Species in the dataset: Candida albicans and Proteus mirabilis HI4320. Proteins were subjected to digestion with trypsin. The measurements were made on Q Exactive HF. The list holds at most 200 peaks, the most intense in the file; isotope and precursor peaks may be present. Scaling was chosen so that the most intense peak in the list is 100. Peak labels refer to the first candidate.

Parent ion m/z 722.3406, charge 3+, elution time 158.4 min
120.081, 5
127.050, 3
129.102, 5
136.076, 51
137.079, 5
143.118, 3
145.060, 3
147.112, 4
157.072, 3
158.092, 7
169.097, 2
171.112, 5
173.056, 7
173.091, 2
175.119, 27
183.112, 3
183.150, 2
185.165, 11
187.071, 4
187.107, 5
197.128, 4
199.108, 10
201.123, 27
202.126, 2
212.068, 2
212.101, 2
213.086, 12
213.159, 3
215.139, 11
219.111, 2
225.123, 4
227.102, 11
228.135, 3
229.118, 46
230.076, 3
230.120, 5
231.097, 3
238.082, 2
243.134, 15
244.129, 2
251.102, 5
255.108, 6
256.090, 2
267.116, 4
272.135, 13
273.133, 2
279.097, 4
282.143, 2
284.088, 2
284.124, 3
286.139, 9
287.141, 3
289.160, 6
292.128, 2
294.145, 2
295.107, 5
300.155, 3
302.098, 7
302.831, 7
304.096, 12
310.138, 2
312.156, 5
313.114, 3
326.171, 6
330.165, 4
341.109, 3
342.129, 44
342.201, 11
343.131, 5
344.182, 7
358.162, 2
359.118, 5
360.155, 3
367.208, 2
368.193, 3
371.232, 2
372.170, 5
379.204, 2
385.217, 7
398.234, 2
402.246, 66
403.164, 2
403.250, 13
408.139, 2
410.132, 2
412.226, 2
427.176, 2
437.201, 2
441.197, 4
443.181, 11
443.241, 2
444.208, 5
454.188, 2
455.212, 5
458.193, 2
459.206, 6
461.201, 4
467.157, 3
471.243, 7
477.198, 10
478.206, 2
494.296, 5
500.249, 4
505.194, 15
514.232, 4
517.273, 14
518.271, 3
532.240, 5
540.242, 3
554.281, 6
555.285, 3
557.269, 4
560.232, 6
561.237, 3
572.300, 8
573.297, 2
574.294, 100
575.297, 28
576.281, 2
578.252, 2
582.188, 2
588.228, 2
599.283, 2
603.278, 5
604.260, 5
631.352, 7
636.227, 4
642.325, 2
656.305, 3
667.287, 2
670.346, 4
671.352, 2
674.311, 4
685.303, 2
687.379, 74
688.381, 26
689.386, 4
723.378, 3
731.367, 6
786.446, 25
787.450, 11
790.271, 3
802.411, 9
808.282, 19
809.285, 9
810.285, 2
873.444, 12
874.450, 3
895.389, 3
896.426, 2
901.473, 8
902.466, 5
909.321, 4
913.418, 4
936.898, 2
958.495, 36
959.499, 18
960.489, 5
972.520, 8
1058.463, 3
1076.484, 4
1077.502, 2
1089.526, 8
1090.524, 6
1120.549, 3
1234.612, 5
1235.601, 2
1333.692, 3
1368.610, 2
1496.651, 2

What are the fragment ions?
y1 +R at 175.12; y2 +N at 289.16; y3 +L at 402.25; y4 +D at 517.27; y5 +G at 574.29; y6 +I at 687.38; y7 +V at 786.45; y8 +D at 901.47; y9 +G at 958.50; y10 +M at 1089.53; b2 +VE at 229.12; b3 +I at 342.20; b4 +E at 471.24; b8 at 913.42; b9 +Y at 1076.48; y1-17 at 158.09; y2-17 at 272.14; y3-17 at 385.22; y4-17 at 500.25; y5-17 at 557.27; y6-17 at 670.35; b5-18 at 554.28; b9-18 at 1058.46; a2 at 201.12; int(IG-28) at 143.12; int(GD-28) at 145.06; int(IG) at 171.11; int(GD) at 173.06; int(VI-28) at 185.17; int(TP) at 199.11; int(ET-18) at 213.09; int(VI) at 213.16; int(EI-28) at 215.14; int(EI-18) at 225.12; int(PE) at 227.10; int(LN) at 228.14; int(ET) at 231.10; int(EI) at 243.13; int(DY-28) at 251.10; int(DY) at 279.10; int(IGD) at 286.14; int(MGD) at 304.10; int(IET-18) at 326.17; int(PED) at 342.13; int(IET) at 344.18; int(MGDV) at 403.16; int(EDY) at 408.14; int(DYMG) at 467.16; int(PEDY) at 505.19; imm Y at 136.08; imm Y+i at 137.08; a2+i at 202.13; b2+i at 230.12; int(IGD)+i at 287.14; int(PED)+i at 343.13; y3+i at 403.25; y4+i at 518.27; b5-18+i at 555.29; y5+i at 575.30; y6-17+i at 671.35; y6+i at 688.38; y6+2i at 689.39; y7+i at 787.45; y9+i at 959.50; y10+i at 1090.52

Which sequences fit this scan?
VEIETPEDYMGDVIGDLNR (near certain, 99%)